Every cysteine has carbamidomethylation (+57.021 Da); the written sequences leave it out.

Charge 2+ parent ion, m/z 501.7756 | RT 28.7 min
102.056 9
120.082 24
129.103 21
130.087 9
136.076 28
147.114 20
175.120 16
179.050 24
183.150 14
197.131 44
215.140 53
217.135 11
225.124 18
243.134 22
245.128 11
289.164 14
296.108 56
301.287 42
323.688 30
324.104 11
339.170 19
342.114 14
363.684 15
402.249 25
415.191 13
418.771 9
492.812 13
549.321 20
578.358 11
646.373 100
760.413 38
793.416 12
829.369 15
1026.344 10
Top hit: ELNPFINR, probability 99%
Formula: C45H71N13O13
Calculated monoisotopic mass: 1001.5294 Da
Share of listed intensity explained: 52%
Bond coverage: 6 of 7
Organism: Homo sapiens
Ion assignments: y1+ (175.120); y2+ (289.164); y3+ (402.249); y4+ (549.321); y5+ (646.373); y5++ (323.688); y6+ (760.413); b2+ (243.134); b2-H2O+ (225.124); b3-H2O+ (339.170); a1+ (102.056); a2+ (215.140); internal-PF-CO (217.135); internal-PF (245.128); immonium F (120.082)

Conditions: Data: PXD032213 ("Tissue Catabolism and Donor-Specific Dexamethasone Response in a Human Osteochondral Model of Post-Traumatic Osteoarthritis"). Species sampled: Homo sapiens. Sample details: material: explant culture medium; clinical group: normal (Collins grade 0-1); treatment: no treatment; time: pooled medium days 3-21; medium: low-glucose phenol red-free DMEM. Digested with trypsin. Instrument = Q Exactive HF-X; fragmentation = HCD.